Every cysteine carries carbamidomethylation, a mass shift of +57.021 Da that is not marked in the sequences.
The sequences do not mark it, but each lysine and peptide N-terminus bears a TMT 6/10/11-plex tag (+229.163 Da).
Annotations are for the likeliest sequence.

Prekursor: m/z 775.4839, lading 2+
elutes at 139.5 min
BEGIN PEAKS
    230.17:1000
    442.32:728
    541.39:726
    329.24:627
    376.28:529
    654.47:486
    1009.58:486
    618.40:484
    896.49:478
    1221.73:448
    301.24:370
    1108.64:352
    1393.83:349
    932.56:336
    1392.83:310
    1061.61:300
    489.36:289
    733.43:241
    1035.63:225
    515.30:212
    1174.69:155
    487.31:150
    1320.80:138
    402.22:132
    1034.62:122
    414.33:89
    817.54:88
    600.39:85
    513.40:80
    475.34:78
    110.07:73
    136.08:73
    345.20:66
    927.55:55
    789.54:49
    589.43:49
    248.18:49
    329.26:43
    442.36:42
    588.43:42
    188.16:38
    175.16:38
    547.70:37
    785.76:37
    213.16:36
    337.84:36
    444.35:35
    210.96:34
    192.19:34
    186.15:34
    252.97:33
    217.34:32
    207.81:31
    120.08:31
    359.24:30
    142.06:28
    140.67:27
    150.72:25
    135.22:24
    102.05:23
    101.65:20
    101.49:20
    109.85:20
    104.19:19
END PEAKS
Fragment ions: y1 (376.28), y2 (489.36), y3 (618.40), y4 (733.43), y5 (896.49), y6 (1009.58), y7 (1108.64), y8 (1221.73), b1 (329.24), b2 (442.32), b3 (541.39), b4 (654.47), b5 (817.54), b6 (932.56), b7 (1061.61), b8 (1174.69), y3-H2O (600.39), a1 (301.24), a2 (414.33), a3 (513.40), a5 (789.54), int. LV (213.16), imm E (102.05), imm Y (136.08), tag ion (230.17)
Best hit: VLVLYDELK - 50%; or VLVLYDEIK - 50%
Observed mass: 1548.953 Da

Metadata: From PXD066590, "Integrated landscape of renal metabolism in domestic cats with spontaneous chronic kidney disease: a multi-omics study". The sample was taken from Felis catus. Recorded for this sample: material: kidney cortex. For digestion, trypsin was used. Instrument | Orbitrap Fusion Lumos.